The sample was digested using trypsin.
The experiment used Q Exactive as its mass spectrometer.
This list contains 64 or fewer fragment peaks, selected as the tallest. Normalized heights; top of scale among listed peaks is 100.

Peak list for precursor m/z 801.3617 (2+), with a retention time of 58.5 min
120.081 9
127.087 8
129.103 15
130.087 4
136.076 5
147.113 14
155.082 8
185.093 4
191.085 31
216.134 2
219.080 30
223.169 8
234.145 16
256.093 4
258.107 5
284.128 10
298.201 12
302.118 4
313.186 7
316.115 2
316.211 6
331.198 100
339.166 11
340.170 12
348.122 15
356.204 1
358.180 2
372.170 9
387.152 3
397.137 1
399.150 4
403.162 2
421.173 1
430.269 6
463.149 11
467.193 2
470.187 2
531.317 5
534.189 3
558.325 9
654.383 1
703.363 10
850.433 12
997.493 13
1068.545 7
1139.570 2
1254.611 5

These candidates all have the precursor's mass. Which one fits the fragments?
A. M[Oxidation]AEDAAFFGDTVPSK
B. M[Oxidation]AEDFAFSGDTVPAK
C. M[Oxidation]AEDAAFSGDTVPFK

A - M[Oxidation]AEDAAFFGDTVPSK. Matches among the b and y ions: 15 for A, 6 for B and 10 for C.

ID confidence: high
Annotated peaks: 120.08 imm(F), 129.10 y1-H2O, 130.09 y1-NH3, 147.11 y1, 155.08 b2-CH4SO, 185.09 int(PS), 191.09 a2, 216.13 y2-H2O, 219.08 b2, 234.15 y2, 258.11 int(DAA), 313.19 y3-H2O, 316.12 int(AED), 331.20 y3, 348.12 b3, 387.15 int(AEDA), 399.15 b4-CH4SO, 421.17 int(FGDT), 430.27 y4, 463.15 b4, 467.19 int(FFGD), 470.19 b5-CH4SO, 531.32 y5, 534.19 b5, 703.36 y7, 850.43 y8, 997.49 y9, 1068.55 y10, 1139.57 y11, 1254.61 y12